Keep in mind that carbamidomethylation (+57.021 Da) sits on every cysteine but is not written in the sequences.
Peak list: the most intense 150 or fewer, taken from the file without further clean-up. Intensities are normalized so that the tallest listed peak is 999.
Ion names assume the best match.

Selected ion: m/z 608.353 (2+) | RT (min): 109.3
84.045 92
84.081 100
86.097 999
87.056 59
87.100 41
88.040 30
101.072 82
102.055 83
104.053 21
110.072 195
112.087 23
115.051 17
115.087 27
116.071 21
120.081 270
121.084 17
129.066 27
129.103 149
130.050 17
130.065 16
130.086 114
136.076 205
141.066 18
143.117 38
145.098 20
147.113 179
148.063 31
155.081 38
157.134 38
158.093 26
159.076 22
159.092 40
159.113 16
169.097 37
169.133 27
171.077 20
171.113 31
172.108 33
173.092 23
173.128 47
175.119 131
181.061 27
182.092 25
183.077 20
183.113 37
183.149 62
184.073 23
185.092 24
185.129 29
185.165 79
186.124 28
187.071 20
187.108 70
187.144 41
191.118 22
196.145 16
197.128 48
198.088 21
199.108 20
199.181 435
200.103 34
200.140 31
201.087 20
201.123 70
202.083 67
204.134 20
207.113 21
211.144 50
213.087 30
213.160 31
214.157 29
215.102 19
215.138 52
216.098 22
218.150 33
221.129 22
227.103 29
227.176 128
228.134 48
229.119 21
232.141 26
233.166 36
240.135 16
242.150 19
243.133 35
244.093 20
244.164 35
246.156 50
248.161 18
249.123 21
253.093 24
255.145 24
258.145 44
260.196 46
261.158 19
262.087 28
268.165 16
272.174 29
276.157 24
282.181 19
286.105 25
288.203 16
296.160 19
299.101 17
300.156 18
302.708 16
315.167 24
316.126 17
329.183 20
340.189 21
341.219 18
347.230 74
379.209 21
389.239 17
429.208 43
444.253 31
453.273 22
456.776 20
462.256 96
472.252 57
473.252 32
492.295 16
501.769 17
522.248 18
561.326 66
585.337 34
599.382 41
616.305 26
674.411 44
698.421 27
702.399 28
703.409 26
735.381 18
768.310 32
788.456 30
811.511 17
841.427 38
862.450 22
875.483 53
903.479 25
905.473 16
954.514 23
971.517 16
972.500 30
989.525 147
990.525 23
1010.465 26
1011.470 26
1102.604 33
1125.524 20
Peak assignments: y1 = 147.113, y2 = 260.196, y3 = 347.230, y4 = 462.256, y5 = 561.326, y6 = 674.411, y7 = 788.456, y8 = 875.483, y9 = 989.525, y10 = 1102.604, b2 = 227.176, b3 = 341.219, y1-H2O = 129.103, y1-NH3 = 130.086, y9-H2O = 971.517, y9-NH3 = 972.500, a2 = 199.181, LNS internal = 315.167, NSN internal = 316.126, LNSN internal = 429.208, imm. K-NH3 = 84.081, imm. L/I = 86.097, imm. N = 87.056, imm. D = 88.040, imm. L/I M+1 = 87.100, y9 M+1 = 990.525
Sequences that fit:
* LLNSNLVDSLK (confidence 0.99)
Modified residues: none
Molecular formula: C53H94N14O18
From protein: glucuronosyltransferase (ugt-57, Q19082)
Taxon: Caenorhabditis elegans
Order not fixed by the main ion series: none

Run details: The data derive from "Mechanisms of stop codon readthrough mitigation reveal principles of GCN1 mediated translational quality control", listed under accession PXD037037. The study's record names Caenorhabditis elegans and Homo sapiens. Digestion: trypsin. Acquisition details: instrument Q Exactive HF, fragmentation HCD.